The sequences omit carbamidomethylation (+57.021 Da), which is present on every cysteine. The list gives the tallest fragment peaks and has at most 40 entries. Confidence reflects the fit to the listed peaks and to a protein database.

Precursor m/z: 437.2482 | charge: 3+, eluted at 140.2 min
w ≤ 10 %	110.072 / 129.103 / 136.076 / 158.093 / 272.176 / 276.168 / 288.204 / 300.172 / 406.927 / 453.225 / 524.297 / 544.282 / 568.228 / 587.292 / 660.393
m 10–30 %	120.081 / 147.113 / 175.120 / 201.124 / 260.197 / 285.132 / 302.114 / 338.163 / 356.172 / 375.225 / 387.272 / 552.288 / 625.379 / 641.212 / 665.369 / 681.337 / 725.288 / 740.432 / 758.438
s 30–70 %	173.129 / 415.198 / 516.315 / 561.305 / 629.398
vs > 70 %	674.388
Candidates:
* HFAPVELEVLR | 99%
PTMs: none
Formula: C61H96N16O16
Theoretical neutral mass: 1308.7190 Da
Intensity explained: 41%
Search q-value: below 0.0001
Order not shown by the fragments: H1-F2
Fragment matches:
- immonium H, 110.07
- immonium F, 120.08
- y1-NH3, 158.09
- y1, 175.12
- b2, 285.13
- y2, 288.20
- b3-H2O, 338.16
- b3, 356.17
- y3, 387.27
- b4, 453.23
- y4, 516.32
- a5, 524.30
- b5, 552.29
- y5, 629.40
- b6, 681.34
- y6-H2O, 740.43
- y6, 758.44

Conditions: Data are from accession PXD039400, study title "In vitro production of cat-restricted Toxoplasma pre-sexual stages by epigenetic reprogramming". The study covers Homo sapiens and Toxoplasma gondii RH. The sample: strain: RH AP2XII-1 mAID / AP2XI-2 mAID; material: infected human foreskin fibroblast cells; genotype: AP2XII-1 and AP2XI-2 conditional double knockdown (auxin-inducible degron); treatment: indole-3-acetic acid (AP2 depletion); time: 48 h; medium: DMEM with 10% fetal bovine serum. Protease for the digest: trypsin. Tandem mass spectra were obtained on Q Exactive HF.